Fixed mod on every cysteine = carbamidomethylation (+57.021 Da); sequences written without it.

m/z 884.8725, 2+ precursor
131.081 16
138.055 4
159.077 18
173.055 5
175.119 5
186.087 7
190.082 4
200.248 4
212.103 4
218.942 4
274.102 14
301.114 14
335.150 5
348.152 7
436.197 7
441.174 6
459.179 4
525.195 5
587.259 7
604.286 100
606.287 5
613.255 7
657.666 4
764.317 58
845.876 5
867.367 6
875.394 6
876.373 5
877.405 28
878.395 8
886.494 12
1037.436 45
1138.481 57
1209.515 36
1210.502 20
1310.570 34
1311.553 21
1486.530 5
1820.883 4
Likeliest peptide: SADGQTATCLCPATCR - 99%
Elemental formula: C67H113N23O27S3
Intensity explained: 78%
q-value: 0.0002
Protein's organism: Felis catus
Measured neutral mass: 1767.730 Da
Order taken from the database: S1-A2, G4-Q5, P12-A13
Fragment annotation: 131.081 -> a2 | 159.077 -> b2 | 173.055 -> int. DG | 175.119 -> y1 | 186.087 -> int. GQ | 274.102 -> b3 | 301.114 -> int. DGQ | 335.150 -> y2 | 436.197 -> y3 | 441.174 -> b5-H2O | 459.179 -> b5 | 587.259 -> y5-NH3 | 604.286 -> y5 | 613.255 -> b7-H2O | 764.317 -> y6 | 877.405 -> y7 | 1037.436 -> y8 | 1138.481 -> y9 | 1209.515 -> y10 | 1310.570 -> y11

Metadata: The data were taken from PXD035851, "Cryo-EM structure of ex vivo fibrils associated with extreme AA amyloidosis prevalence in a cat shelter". The sample is from Felis catus. Sample details: strain: domestic short hair; material: kidney; health: AA amyloidosis with renal failure; setting: animal shelter. Digest: trypsin. Instrument = Q Exactive; fragmentation = HCD.